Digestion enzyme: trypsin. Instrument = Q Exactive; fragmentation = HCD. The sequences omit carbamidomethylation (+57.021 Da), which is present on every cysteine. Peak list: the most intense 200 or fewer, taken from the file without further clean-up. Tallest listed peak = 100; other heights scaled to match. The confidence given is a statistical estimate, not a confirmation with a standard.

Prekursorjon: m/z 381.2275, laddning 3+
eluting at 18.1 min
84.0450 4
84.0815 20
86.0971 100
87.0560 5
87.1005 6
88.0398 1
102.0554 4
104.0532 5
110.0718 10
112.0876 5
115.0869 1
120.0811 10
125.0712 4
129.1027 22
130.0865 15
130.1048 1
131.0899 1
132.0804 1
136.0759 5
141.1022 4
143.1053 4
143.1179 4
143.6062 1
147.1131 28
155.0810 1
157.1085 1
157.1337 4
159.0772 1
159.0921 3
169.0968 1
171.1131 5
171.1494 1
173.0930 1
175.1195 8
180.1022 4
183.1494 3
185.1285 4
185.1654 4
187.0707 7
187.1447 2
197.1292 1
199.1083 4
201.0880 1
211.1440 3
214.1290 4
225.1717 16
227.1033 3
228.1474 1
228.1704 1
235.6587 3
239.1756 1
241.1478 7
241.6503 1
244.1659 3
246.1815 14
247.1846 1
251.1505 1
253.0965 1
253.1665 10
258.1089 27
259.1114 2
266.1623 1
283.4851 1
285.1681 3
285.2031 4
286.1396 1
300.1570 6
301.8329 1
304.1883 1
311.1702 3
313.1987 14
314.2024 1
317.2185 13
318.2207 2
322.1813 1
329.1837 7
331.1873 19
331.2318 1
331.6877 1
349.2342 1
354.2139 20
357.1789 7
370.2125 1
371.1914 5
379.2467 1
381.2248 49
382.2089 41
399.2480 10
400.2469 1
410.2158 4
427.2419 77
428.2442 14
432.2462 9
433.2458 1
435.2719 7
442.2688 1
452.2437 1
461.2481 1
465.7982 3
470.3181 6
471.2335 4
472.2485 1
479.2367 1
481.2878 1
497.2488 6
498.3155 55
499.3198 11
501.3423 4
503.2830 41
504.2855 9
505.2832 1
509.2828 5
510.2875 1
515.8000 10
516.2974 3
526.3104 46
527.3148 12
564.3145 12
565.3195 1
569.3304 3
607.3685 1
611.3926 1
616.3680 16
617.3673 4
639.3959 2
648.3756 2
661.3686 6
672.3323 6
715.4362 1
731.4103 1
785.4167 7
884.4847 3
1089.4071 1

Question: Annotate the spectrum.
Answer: [(84.0815, "Imm-K-NH3"), (86.0971, "Imm-L/I"), (87.0560, "Imm-N"), (87.1005, "Imm-L/I isotope"), (88.0398, "Imm-D"), (112.0876, "Imm-R-NH3"), (129.1027, "y1-H2O"), (130.0865, "y1-NH3"), (130.1048, "y1-H2O isotope"), (131.0899, "y1-NH3 isotope"), (143.1179, "internal-AV-CO"), (147.1131, "y1"), (157.1337, "internal-LA-CO"), (159.0772, "internal-AD-CO"), (171.1131, "internal-AV"), (185.1285, "internal-LA"), (187.0707, "internal-AD"), (214.1290, "b2"), (228.1704, "y2-H2O"), (246.1815, "y2"), (247.1846, "y2 isotope"), (258.1089, "internal-ADA"), (259.1114, "internal-ADA isotope"), (285.2031, "a3"), (286.1396, "internal-DAV"), (300.1570, "internal-LAD"), (313.1987, "b3"), (314.2024, "b3 isotope"), (317.2185, "y3"), (318.2207, "y3 isotope"), (357.1789, "internal-ADAV"), (371.1914, "internal-LADA"), (399.2480, "a4"), (410.2158, "b4-NH3"), (427.2419, "b4"), (428.2442, "b4 isotope"), (432.2462, "y4"), (433.2458, "y4 isotope"), (498.3155, "a5"), (499.3198, "a5 isotope"), (503.2830, "y5"), (504.2855, "y5 isotope"), (509.2828, "b5-NH3"), (510.2875, "b5-NH3 isotope"), (526.3104, "b5"), (527.3148, "b5 isotope"), (616.3680, "y6"), (617.3673, "y6 isotope"), (639.3959, "b6"), (715.4362, "y7")]

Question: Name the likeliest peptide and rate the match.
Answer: RGVNVLADAVK (prob. 0.99)

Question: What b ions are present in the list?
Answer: b2, b3, b4, b5 and b6.